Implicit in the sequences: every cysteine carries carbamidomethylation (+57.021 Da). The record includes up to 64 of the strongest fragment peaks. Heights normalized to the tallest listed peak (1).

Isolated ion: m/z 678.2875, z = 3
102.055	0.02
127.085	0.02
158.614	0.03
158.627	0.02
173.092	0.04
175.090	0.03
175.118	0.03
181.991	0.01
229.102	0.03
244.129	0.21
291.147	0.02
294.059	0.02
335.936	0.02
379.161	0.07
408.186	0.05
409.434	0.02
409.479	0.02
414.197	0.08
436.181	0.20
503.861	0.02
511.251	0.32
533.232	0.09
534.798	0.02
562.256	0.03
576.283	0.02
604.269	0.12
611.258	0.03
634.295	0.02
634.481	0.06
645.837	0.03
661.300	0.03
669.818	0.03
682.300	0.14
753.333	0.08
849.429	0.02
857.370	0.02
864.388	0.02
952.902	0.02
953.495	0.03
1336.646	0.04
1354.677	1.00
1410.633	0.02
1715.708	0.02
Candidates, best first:
1. ATGTSSGANSEESTAAEFCR (highly likely, 90%)
Modifications: only the fixed ones; Elemental formula: C79H125N25O36S; Monoisotopic mass: 2031.8440 Da; Precursor mass error: -1.6 ppm; Share of listed intensity explained: 11%; Cleavages seen: 5 of 19; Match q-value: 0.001; From protein: Stromal interaction molecule 1 (STIM1, Q13586)
Identified fragments:
682.300 → y5
753.333 → y6
173.092 → b2
611.258 → y4
175.118 → y1
102.055 → imm(E)

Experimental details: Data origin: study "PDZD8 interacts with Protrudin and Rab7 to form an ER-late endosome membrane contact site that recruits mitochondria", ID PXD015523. Organism(s): Homo sapiens. Sample conditions: strain: HCT116; material: cells; treatment: DSP crosslinking; extract: immunoprecipitation, on-bead tryptic digest. enzyme=trypsin. The experiment used Q Exactive Plus as its mass spectrometer. Where isotope peaks gave a fragment's charge, it was converted to its singly charged m/z.